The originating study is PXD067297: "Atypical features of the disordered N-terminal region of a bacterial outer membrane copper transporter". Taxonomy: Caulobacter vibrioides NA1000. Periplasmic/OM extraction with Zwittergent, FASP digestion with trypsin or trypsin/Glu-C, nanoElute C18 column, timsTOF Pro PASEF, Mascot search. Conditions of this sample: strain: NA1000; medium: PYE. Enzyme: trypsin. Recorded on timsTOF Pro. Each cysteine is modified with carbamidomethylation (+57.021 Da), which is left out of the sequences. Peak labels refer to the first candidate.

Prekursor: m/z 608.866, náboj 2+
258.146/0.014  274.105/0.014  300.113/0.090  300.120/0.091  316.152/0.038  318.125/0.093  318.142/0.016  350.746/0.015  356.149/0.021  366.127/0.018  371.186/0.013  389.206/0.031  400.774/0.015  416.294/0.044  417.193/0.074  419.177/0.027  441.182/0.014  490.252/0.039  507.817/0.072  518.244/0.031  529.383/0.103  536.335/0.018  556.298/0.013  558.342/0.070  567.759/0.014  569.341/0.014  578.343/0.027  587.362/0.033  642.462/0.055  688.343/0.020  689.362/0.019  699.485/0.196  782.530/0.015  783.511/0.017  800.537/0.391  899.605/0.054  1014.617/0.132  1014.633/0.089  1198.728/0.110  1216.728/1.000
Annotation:
| m/z | ion |
|---|---|
| 1216.728 | p |
| 800.537 | y(7) |
| 699.485 | y(6) |
| 529.383 | y(4) |
| 318.125 | b(3) |
| 300.120 | b(3)-H2O |
| 1014.633 | y(9) |
| 417.193 | b(4) |
| 507.817 | y(9)++ |
| 558.342 | y(10)++ |
| 642.462 | y(5) |
| 899.605 | y(8) |
| 416.294 | y(3) |
| 490.252 | a(5) |
| 316.152 | internal-TDV |
| 518.244 | b(5) |
| 688.343 | b(7) |
| 783.511 | y(7)-NH3 |
| 400.774 | y(7)++ |
| 782.530 | y(7)-H2O |
| 258.146 | internal-VTG |
Shortlist: {"TTDVTGIIKLR": "almost certain, 99%"}
Modified residues: none
Elemental formula: C53H97N15O17
Calculated mass: 1215.7187 Da
Explained intensity: 80%
Source protein: Elongation factor Tu (tufA, Q99QM0)
Taxon: Caulobacter vibrioides
Order taken from the database: K9-R11